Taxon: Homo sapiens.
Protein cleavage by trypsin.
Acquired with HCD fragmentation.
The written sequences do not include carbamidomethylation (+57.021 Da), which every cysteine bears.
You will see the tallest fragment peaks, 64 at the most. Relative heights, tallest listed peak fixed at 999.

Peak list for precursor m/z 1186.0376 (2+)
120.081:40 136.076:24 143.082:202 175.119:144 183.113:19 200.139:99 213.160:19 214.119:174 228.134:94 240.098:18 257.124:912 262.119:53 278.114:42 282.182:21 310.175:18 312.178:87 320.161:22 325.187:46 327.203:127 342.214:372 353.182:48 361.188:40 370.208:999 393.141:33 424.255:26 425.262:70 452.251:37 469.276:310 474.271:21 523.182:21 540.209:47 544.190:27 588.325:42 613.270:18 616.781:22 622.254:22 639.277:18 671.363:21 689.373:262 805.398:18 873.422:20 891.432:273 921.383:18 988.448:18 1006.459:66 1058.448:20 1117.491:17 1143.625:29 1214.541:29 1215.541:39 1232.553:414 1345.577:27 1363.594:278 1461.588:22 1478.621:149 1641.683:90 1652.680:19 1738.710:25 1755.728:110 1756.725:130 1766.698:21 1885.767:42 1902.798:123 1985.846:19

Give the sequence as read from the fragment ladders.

Precursor at m/z 1186.0376 and 2+, hence neutral mass 2370.061 Da.

y series, reading in from the C-terminus, initial value water plus a proton (19.018):
y1 175.119: +156.101 = R
y2 312.178: +137.059 = H
y3 425.262: +113.084 = L/I
y4 588.325: +163.063 = Y
y5 689.373: +101.048 = T
y7 891.432: +202.059 = a gap (could be A + M, or D + S, in either order)
y8 1006.459: +115.027 = D
y10 1232.553: +226.094 = a gap (could be E + P, in either order)
y11 1363.594: +131.041 = M
y12 1478.621: +115.027 = D
y13 1641.683: +163.062 = Y
y14 1755.728: +114.045 = N
y15 1902.798: +147.070 = F
Subtract the last y ion from the whole peptide (MH+): 468.27 = residues not identified by this step

With a proton (1.007) as the starting point, the b ladder from the N-terminus reads:
b? 143.082: +142.075 = tentatively A + A
b? 257.124: +114.042 = N
b? 370.208: +113.084 = L/I
b? 469.276: +99.068 = V

Sequence with mass gaps: <142.075>NLVFNYDM<226.094>D<202.059>TYLHR. Any L could be I.

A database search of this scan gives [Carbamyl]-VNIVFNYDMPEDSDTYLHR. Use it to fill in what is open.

The gap of 142.075 is [Carbamyl]-V, calculated 142.074.
The gap of 226.094 is PE, calculated 226.095.
The gap of 202.059 is SD, calculated 202.059.
Calculated mass 2370.059 Da; observed 2370.061 Da.

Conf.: 99%
Fragment annotation:
175.12: y(1)
312.18: y(2)
425.26: y(3)
588.33: y(4)
689.37: y(5)
891.43: y(7)
1006.46: y(8)
1232.55: y(10)
616.78: y(10)^2
1363.59: y(11)
1478.62: y(12)
1641.68: y(13)
1755.73: y(14)
1902.80: y(15)
143.08: b(1)
257.12: b(2)
370.21: b(3)
469.28: b(4)
671.36: y(5)-H2O
873.42: y(7)-H2O
988.45: y(8)-H2O
1117.49: y(9)-H2O
1214.54: y(10)-H2O
1345.58: y(11)-H2O
1461.59: y(12)-NH3
1738.71: y(14)-NH3
1885.77: y(15)-NH3
240.10: b(2)-NH3
353.18: b(3)-NH3
452.25: b(4)-NH3
342.21: a(3)
200.14: NI-CO internal
213.16: IV internal
228.13: NI internal
262.12: FN internal
278.11: NY internal
327.20: NIV internal
361.19: VFN internal
393.14: NYD internal
474.27: NIVF internal
540.21: FNYD internal
544.19: PEDSD internal
120.08: imm(F)
136.08: imm(Y)
1215.54: y(10)-H2O M+1
1756.73: y(14) M+1